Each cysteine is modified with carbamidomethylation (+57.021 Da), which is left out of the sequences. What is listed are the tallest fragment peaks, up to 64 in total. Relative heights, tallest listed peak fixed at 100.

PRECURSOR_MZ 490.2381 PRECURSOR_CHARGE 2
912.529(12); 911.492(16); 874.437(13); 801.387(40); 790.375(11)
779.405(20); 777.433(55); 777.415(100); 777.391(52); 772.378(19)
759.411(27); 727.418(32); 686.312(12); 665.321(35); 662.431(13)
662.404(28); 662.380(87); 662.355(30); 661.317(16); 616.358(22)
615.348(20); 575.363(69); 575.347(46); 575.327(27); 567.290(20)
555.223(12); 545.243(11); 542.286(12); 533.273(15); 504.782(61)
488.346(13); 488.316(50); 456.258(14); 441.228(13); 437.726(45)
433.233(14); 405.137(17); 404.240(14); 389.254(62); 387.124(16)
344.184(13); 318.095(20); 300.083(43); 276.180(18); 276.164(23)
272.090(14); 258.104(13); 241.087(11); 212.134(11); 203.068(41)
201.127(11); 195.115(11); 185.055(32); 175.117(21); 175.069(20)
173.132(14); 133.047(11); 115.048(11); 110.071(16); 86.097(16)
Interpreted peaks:
y1: 175.117
y2: 276.164
y3: 389.254
y4: 488.316
y5: 575.347
y6: 662.380
y7: 777.415
b2: 203.068
b3: 318.095
y7-H2O: 759.411
b2-H2O: 185.055
b3-H2O: 300.083
b7-H2O: 686.312
a2: 175.069
imm L/I: 86.097
Candidate: DSDSSVLTR
Confidence in the match: high, 99%
Theoretical neutral mass: 978.4618 Da
Bonds covered: 7 of 8
Order not shown by the fragments: D1-S2

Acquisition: Taxonomy: Homo sapiens. Enzyme used for proteolysis: trypsin. Mass spectrometer: TripleTOF 5600.